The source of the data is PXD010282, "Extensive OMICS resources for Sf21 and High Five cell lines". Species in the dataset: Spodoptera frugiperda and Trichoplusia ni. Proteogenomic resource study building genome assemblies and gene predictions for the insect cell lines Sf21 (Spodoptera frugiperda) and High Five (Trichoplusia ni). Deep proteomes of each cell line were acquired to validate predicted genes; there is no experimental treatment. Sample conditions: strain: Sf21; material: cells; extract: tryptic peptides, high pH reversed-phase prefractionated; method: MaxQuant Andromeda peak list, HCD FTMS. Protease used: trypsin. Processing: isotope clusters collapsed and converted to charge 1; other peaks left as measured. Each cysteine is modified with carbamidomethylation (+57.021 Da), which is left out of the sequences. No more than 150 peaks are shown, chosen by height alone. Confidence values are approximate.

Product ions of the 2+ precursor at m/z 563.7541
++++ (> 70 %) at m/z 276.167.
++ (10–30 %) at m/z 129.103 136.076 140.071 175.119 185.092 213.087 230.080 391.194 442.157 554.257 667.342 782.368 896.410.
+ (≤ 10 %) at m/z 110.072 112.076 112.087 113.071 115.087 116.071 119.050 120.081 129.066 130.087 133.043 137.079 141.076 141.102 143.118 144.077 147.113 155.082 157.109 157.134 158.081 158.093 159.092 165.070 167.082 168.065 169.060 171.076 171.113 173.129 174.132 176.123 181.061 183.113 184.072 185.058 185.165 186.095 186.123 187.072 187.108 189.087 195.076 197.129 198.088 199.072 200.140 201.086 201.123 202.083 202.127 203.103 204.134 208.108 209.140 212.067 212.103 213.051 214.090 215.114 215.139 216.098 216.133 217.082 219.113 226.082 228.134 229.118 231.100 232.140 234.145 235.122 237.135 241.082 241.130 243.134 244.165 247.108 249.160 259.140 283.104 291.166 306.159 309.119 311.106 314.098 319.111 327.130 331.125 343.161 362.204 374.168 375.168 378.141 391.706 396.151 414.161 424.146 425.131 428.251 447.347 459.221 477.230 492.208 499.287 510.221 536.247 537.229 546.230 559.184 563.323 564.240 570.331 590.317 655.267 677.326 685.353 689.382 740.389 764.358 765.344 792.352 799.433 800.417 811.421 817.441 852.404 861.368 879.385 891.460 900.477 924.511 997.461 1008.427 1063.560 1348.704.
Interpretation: ETNDLYDTR
Estimated confidence: near certain
Bonds covered: 8 of 8
Source protein: Mitochondrial outer membrane protein SLC25A46 (LOC118274043, A0A2H1W9F0)
Residues: 21-29
Observed mass: 1125.494 Da
Residues the ladder does not order: none
What each peak is:
mz,ion
112.087,imm R-NH3
136.076,imm Y
137.079,imm Y isotope
157.109,y1-H2O
158.093,y1-NH3
175.119,y1
176.123,y1 isotope
189.087,int(DT-CO)
198.088,int(TN-H2O)
199.072,int(DT-H2O)
201.123,int(DL-CO)
202.127,int(DL-CO) isotope
203.103,a2
213.087,b2-H2O
214.090,b2-H2O isotope
216.098,int(TN)
217.082,int(DT)
229.118,int(DL)
231.100,b2
259.140,y2-NH3
276.167,y2
327.130,b3-H2O
331.125,int(TND)
343.161,int(NDL)
374.168,y3-NH3
391.194,y3
442.157,b4-H2O
536.247,y4-H2O
537.229,y4-NH3
554.257,y4
667.342,y5
764.358,y6-H2O
765.344,y6-NH3
782.368,y6
879.385,y7-NH3
896.410,y7
997.461,y8